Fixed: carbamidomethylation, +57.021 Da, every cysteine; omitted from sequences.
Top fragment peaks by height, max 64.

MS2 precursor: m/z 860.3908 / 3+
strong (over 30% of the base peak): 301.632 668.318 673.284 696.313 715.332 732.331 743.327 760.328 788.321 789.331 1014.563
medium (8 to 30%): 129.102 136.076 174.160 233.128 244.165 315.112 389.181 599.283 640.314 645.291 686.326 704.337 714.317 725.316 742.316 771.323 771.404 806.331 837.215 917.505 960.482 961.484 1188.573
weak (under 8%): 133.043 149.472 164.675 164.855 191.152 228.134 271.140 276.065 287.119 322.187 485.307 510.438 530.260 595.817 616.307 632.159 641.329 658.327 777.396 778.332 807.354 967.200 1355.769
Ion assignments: y2 at 244.165; y4 at 485.307; y8 at 917.505; y9 at 1014.563; b2 at 276.065; b7 at 837.215; y1-H2O at 129.102; a1 at 133.043; imm Y at 136.076
Top hit: CDDDGNCPYQINLPSMTIQLPK, 90%
Formula: C108H171N29O38S3; Precursor mass error: +0.1 ppm; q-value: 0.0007; From protein: Fibrinogen like 2 L homeolog precursor (fgl2.L, Q5U565); Protein positions: 44-65; Organism: Xenopus laevis; Observed mass: 2578.151 Da; Order taken from the database: C1-D2, D3-C7, P8-L13, S15-I18, Q19-L20, P21-K22

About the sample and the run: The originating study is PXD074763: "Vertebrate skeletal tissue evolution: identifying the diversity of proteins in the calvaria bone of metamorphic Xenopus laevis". The sample comes from Xenopus laevis. Conditions of this sample: material: calvaria bone (frontoparietal); time: stage NF60 (metamorphic tadpole). The peptides come from proteins digested with trypsin. Acquired on Q Exactive HF-X. Where isotope peaks gave a fragment's charge, it was converted to its singly charged m/z.